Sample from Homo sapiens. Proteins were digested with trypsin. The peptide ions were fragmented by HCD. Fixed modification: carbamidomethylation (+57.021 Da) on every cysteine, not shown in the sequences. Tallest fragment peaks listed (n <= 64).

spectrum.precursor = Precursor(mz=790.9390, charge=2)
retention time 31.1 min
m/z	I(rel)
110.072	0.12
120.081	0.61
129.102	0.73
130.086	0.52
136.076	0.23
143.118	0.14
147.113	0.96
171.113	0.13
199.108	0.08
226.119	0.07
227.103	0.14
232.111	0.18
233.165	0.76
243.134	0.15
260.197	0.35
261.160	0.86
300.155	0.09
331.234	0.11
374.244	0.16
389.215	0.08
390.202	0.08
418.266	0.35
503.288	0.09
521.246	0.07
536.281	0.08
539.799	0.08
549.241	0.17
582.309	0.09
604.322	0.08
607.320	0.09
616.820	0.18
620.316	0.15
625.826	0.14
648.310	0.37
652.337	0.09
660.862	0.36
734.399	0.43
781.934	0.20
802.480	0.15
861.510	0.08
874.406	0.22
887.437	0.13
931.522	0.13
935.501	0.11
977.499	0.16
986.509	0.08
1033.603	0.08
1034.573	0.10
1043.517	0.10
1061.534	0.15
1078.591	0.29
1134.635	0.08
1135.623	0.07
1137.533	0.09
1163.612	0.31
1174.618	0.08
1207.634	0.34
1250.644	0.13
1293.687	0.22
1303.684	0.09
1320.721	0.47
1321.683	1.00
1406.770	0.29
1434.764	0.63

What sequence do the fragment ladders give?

Converting the precursor at m/z 790.9390 (2+) to neutral mass gives 1579.863 Da.

y series, read from the C-terminus, beginning at water plus a proton (19.018):
y1 147.113: +128.095 = K
y2 260.197: +113.084 = L/I
y3 331.234: +71.037 = A
y4 418.266: +87.032 = S
y? 802.480: +384.214 = residues not identified by this step
y? 931.522: +129.042 = E
y? 1078.591: +147.069 = F
y? 1207.634: +129.043 = E
y? 1320.721: +113.087 = L/I
From: last y ion; to: whole peptide (MH+); difference: 260.15 = a gap that may be F + L/I (this step gives no order)

b series, N-terminal residue first, counted from a proton (1.007):
b2 261.160: +260.153 = a gap that may be F + L/I (this step gives no order)
b3 374.244: +113.084 = L/I
b4 503.288: +129.044 = E
b? 935.501: +432.213 = residues not identified by this step
b? 1034.573: +99.072 = V
b? 1163.612: +129.039 = E
b? 1250.644: +87.032 = S
b? 1321.683: +71.039 = A
b? 1434.764: +113.081 = L/I
MH+ less water exceeds the last b ion by 128.10, corresponding to K

Across the two ladders, b 935.501 to the complement of y 802.480: 156.10 = R

Putting the steps together: [gap 260.153]LEFERVESALK. This is not a full sequence. L is written for L/I.

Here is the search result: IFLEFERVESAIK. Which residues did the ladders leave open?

260.153 = IF (calculated 260.152)
Peptide mass: 1579.861 Da (calculated).

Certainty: confident, 99%
Annotation: 120.081 imm. F, 129.102 y1-18, 130.086 y1-17, 147.113 y1, 233.165 a2, 243.134 internal LE, 260.197 y2, 261.160 b2, 331.234 y3, 374.244 b3, 390.202 internal FLE, 418.266 y4, 503.288 b4, 539.799 y9^2+, 582.309 b9^2+, 604.322 y10^2+, 616.820 b10-18^2+, 625.826 b10^2+, 652.337 b11-18^2+, 660.862 y11^2+, 734.399 y12^2+, 781.934 p-18^2+, 802.480 y7, 931.522 y8, 935.501 b7, 1034.573 b8, 1078.591 y9, 1135.623 a9, 1163.612 b9, 1207.634 y10, 1250.644 b10, 1293.687 a11, 1320.721 y11, 1321.683 b11, 1406.770 a12, 1434.764 b12